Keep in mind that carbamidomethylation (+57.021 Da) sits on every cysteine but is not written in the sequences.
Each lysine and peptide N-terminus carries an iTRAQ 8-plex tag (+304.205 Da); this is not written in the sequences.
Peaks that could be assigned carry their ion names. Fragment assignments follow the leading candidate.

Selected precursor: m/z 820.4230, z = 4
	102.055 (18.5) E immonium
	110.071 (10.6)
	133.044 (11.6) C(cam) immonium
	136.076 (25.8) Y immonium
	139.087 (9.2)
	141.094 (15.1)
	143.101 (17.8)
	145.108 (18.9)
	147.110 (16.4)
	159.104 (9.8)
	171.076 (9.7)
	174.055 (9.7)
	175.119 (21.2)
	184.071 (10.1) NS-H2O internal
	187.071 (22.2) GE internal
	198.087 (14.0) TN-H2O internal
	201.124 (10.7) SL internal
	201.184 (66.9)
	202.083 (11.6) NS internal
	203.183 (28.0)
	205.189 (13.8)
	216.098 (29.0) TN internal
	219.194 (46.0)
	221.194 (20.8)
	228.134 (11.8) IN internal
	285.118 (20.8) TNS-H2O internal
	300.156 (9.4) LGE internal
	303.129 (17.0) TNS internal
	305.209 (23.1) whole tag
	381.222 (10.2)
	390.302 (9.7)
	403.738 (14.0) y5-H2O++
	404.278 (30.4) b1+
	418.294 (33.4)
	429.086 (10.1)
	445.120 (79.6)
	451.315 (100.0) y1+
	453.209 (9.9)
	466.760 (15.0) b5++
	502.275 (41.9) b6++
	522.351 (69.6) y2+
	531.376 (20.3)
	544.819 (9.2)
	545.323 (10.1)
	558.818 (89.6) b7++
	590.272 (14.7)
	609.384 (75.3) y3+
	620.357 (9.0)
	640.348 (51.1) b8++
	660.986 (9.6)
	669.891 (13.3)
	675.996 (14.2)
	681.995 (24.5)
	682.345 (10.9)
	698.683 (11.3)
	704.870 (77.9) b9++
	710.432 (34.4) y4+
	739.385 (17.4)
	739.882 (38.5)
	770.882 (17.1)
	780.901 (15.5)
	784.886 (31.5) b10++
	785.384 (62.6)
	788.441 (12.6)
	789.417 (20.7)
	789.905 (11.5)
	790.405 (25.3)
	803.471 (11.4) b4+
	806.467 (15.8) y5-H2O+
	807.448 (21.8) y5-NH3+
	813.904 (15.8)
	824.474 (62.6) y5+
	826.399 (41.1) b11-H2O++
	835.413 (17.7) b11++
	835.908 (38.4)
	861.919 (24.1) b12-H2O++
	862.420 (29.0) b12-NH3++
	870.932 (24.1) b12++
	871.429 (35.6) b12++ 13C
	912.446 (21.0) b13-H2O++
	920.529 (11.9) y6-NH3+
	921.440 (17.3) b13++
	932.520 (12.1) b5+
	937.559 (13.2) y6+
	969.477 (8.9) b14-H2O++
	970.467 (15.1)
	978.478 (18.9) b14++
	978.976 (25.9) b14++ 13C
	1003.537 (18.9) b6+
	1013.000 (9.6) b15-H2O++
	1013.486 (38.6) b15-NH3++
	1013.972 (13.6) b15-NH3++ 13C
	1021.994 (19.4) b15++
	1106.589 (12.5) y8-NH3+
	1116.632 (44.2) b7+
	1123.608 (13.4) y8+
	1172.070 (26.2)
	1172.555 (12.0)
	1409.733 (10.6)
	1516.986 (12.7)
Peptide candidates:
1) VQRDEAIYECTATNSLGEINTSAK: confident
Calculated monoisotopic mass: 3277.6710 Da
Precursor error: -2.5 ppm
Explained intensity: 60%
Bonds covered: 20 of 23
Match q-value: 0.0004
Observed mass: 3277.663 Da
Order taken from the database: Q2-D4, G17-E18

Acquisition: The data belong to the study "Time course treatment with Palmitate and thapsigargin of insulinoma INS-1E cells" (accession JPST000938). Material from Rattus rattus was analysed. Conditions of this sample: material: INS-1E insulinoma cells; strain: INS-1E. Enzyme used for proteolysis: trypsin. Spectra from LTQ Orbitrap Velos, fragmentation method HCD.